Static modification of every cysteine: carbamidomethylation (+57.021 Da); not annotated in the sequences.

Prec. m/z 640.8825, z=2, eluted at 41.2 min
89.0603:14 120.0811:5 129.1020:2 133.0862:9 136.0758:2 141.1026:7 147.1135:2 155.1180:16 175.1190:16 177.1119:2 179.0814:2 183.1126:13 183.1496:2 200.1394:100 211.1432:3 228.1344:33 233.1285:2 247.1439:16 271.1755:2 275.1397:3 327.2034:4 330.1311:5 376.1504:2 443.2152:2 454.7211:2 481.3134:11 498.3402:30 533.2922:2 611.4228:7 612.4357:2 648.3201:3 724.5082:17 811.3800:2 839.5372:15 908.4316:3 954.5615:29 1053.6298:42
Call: NIVDDLIPLLR [99%]
Monoisotopic mass: 1279.7500 Da; Mass error: +0.4 ppm; Bonds covered: 7 of 10; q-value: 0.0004; Taxon: Leishmania mexicana; Measured neutral mass: 1279.750 Da; Stretches of unproven order: N1-I2, P8-L10
Explained peaks:
175.12 → y(1)
183.15 → internal-IP-CO
200.14 → a(2)
211.14 → internal-IP
228.13 → b(2)
271.18 → y(2)-NH3
327.20 → b(3)
330.13 → internal-VDD
443.22 → internal-IVDD
481.31 → y(4)-NH3
498.34 → y(4)
611.42 → y(5)
724.51 → y(6)
839.54 → y(7)
954.56 → y(8)
1053.63 → y(9)

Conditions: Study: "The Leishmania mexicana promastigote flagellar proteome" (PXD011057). The sample was taken from Leishmania mexicana MHOM/GT/2001/U1103. Recorded for this sample: run type: fraction series; time: promastigote stage; material: deflagellated cell bodies; extract: detergent-soluble (1% octylglucoside supernatant); fraction: gel slice 3. The digestion used trypsin. The instrument in this experiment was Q Exactive.